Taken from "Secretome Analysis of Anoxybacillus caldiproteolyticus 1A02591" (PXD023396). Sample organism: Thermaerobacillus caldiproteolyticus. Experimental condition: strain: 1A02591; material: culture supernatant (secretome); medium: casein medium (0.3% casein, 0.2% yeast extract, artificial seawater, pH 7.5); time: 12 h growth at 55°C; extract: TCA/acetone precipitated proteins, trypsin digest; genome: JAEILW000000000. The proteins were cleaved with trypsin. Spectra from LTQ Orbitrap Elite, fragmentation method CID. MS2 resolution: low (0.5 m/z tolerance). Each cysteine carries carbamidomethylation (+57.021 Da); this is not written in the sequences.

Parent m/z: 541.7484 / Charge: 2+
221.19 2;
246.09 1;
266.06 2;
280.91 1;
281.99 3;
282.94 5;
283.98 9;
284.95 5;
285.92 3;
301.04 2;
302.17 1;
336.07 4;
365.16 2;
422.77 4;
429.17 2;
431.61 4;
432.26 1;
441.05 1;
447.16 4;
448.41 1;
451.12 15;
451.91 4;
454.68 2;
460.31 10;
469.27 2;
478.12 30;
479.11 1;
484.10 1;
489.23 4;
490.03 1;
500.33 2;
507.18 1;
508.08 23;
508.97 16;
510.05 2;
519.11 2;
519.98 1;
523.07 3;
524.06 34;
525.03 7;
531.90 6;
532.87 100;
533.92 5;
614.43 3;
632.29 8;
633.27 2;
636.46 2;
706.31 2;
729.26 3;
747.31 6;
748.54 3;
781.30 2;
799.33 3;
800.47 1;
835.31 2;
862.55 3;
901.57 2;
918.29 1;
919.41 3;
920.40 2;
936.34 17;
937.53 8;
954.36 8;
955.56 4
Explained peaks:
y2	283.98
y3	447.16
y5	632.29
y6	747.31
y7^2	431.61
y8	919.41
y8^2	460.31
b3	336.07
b4	451.12
b5	508.08
b7	799.33
b8	936.34
y6-H2O	729.26
b7-H2O	781.30
p-H2O^2	532.87
y5 13C	633.27
b7 13C	800.47
y8 13C	920.40
b8 13C	937.53
Call: YGDDGKYHK (confidence 99%)
Modifications: none
Calculated monoisotopic mass: 1081.4829 Da
Source protein: Alpha,alpha-phosphotrehalase (HNR31_002610, A0A7W0C0L9)
Residues: 339-347
Taxon: Thermaerobacillus caldiproteolyticus
Order taken from the database: none